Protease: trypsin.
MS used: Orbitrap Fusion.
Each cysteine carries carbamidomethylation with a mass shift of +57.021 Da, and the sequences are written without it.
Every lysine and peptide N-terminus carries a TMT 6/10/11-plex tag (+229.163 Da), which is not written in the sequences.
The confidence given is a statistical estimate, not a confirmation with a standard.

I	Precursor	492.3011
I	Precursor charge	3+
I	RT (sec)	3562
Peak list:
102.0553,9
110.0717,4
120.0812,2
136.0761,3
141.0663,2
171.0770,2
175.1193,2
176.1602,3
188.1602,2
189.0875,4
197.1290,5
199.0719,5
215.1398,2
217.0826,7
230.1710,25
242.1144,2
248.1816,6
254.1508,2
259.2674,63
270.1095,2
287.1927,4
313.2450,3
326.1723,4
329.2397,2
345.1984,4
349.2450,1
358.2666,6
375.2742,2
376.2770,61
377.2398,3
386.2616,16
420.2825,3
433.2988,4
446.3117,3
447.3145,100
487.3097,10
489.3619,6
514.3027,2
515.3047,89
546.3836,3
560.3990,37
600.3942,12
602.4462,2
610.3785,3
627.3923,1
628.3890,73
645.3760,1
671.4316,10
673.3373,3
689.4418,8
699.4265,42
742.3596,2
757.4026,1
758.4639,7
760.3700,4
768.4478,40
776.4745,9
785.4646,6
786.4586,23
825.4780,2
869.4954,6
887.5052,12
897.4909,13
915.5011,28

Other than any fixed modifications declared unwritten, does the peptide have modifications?
No modifications to list.

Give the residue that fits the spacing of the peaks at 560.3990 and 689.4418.
Observed 129.0428, residue mass 129.0426, matched to glutamate (E).

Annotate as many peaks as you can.
376.28 is y1, 447.31 is y2, 560.40 is y3, 689.44 is y4, 776.47 is y5, 287.19 is b1, 386.26 is b2, 515.30 is b3, 628.39 is b4, 699.43 is b5, 786.46 is b6, 915.50 is b7, 671.43 is y4-H2O, 758.46 is y5-H2O, 610.38 is b4-H2O, 768.45 is b6-H2O, 897.49 is b7-H2O, 358.27 is a2, 487.31 is a3, 600.39 is a4, 887.51 is a7, 189.09 is int SE-CO, 199.07 is int SE-H2O, 217.08 is int SE, 102.06 is Imm-E, 230.17 is tag ion

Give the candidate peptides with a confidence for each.
GVELASELAK
Posterior probability: 99%

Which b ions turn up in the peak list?
b1, b2, b3, b4, b5, b6 and b7.

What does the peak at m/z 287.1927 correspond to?
The m/z 287.1927 peak is b1, meaning the first residue (G), charge 1+.